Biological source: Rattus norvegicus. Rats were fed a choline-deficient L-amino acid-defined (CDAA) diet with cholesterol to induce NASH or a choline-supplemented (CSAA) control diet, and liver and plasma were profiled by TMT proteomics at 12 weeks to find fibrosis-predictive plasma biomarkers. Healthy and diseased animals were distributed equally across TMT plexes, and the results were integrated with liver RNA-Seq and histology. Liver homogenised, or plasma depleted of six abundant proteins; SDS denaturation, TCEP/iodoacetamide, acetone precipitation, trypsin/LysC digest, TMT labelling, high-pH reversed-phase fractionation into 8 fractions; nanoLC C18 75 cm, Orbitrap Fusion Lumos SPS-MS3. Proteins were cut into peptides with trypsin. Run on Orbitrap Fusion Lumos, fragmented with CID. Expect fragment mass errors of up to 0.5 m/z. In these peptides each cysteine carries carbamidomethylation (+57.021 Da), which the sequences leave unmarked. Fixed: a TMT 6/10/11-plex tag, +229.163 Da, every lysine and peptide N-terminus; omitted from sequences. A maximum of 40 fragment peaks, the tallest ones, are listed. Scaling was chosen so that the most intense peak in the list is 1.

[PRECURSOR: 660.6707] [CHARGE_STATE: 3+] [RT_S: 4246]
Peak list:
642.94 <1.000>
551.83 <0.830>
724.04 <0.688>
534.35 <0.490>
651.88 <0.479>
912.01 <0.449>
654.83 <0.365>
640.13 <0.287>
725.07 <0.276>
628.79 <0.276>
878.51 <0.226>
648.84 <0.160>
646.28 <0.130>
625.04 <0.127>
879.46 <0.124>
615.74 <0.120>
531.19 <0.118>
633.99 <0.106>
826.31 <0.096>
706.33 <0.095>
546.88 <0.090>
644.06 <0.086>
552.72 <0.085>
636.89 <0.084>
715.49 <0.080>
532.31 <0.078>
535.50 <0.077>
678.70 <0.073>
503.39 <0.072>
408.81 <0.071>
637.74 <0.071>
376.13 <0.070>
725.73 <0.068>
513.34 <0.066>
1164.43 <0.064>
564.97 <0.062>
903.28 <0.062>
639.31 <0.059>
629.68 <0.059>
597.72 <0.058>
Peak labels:
376.13  y1 +K
534.35  y3 +GT
706.33  y5 +GD
878.51  y7 +AT
1164.43  y10 +GND
725.73  y12 2+ +RE
826.31  y14 2+ +SD
531.19  b3 +VSD
408.81  b5 2+ +RE
551.83  b8 2+ +GND
724.04  b12 2+
513.34  b3-H2O
628.79  b10-H2O 2+
503.39  a3
654.83  precursor-H2O 3+
535.50  y3 isotope
879.46  y7 isotope
Likeliest peptide: VSDREGNDATGDGTK (confidence 99%)
Modified residues: only the fixed ones
Formula: C74[13C]8H136N22[15N]2O32
Backbone bonds with an ion: 7 of 14
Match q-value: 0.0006
Source protein: Asparagine--tRNA ligase, cytoplasmic (Nars1, F1LPV0)
Location: 19-33
Precursor neutral mass: 1978.990 Da
Termini: one end was not made by the enzyme
Residues whose order the peaks leave open: S2-D3, R4-E5, G6-D8, A9-T10, G11-D12, G13-T14